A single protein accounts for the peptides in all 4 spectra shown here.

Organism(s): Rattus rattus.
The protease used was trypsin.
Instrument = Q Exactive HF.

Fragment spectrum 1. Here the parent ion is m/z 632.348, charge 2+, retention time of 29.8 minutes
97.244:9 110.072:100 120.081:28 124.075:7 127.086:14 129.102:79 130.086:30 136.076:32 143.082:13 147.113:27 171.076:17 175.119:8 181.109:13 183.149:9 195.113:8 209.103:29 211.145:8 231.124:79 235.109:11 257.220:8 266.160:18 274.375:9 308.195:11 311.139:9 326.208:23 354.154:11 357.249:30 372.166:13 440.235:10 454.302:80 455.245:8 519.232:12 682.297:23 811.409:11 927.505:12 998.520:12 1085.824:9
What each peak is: 147.113: y1 +K, 357.249: y3 +PL, 454.302: y4 +P, 927.505: y7 +YFY, 998.520: y8 +A, 266.160: b2 +KH, 129.102: y1-H2O, 130.086: y1-NH3, 181.109: internal-HA-CO, 183.149: internal-PL-CO, 195.113: internal-PP, 209.103: internal-HA, 211.145: internal-PL, 235.109: internal-AY, 308.195: internal-PPL, 311.139: internal-YF, 372.166: internal-HAY, 519.232: internal-HAYF, 110.072: H immonium, 120.081: F immonium, 136.076: Y immonium
Proposed peptide: KHAYFYPPLK (99%)

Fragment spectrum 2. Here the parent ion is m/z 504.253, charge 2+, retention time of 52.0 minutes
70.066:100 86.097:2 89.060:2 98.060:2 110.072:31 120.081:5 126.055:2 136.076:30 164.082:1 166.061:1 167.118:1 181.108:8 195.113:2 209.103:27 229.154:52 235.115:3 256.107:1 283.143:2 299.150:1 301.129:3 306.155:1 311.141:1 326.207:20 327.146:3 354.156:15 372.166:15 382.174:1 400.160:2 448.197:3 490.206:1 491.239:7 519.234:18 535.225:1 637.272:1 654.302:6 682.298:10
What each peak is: 229.154: y2 +PL, 326.207: y3 +P, 209.103: b2 +HA, 372.166: b3 +Y, 519.234: b4 +F, 682.298: b5 +Y, 354.156: b3-H2O, 181.108: a2, 491.239: a4, 654.302: a5, 167.118: internal-PP-CO, 195.113: internal-PP, 283.143: internal-YF-CO, 311.141: internal-YF, 382.174: internal-AYF, 70.066: P immonium, 86.097: L/I immonium, 110.072: H immonium, 120.081: F immonium, 136.076: Y immonium
Proposed peptide: HAYFYPPL (95%)

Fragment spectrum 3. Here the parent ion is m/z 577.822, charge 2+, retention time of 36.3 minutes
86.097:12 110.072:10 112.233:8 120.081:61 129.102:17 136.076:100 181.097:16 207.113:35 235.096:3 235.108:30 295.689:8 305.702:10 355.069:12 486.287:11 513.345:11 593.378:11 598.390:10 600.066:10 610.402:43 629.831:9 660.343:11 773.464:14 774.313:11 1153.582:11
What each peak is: 513.345: y4, 610.402: y5 +P, 305.702: y5^2+, 773.464: y6 +Y, 235.108: b2 +AY, 593.378: y5-NH3, 207.113: a2, 86.097: L/I immonium, 120.081: F immonium, 136.076: Y immonium
Proposed peptide: AYFYPPLKR (99%)

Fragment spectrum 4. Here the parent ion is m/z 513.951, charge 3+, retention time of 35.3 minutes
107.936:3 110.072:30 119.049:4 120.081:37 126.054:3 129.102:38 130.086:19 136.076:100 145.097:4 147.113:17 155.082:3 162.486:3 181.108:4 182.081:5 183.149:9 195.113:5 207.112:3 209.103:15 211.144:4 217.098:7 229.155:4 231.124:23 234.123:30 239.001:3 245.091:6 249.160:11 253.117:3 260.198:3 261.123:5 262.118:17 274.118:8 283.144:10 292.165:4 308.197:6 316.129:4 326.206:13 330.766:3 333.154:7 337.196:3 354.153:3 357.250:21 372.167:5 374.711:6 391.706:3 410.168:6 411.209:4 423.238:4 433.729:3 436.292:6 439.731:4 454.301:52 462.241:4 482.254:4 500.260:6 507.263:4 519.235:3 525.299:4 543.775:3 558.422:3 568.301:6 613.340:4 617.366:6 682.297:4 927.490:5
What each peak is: 147.113: y1 +K, 260.198: y2 +L, 357.250: y3 +P, 454.301: y4 +P, 617.366: y5 +Y, 927.490: y7 +YF, 568.301: y9^2+ +HA, 613.340: b5, 462.241: b7^2+ +YF, 543.775: b8^2+ +Y, 129.102: y1-H2O, 130.086: y1-NH3, 436.292: y4-H2O, 249.160: a2, 181.108: internal-HA-CO, 183.149: internal-PL-CO, 195.113: internal-PP, 209.103: internal-HA, 211.144: internal-PL, 261.123: internal-YP, 292.165: internal-YK, 308.197: internal-PPL, 337.196: internal-KHA, 372.167: internal-HAY, 500.260: internal-YKHA, 519.235: internal-HAYF, 110.072: H immonium, 120.081: F immonium, 136.076: Y immonium
Proposed peptide: LYKHAYFYPPLK (99%)

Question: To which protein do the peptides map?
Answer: Integrin-binding sialoprotein (Ibsp, A6K5S7, Rattus norvegicus).

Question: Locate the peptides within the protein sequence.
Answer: LYKHAYFYPPLK (74-85), KHAYFYPPLK (76-85), HAYFYPPL (77-84), AYFYPPLKR (78-86).

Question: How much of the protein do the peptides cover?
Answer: 13 of 348 amino acid residues (4%).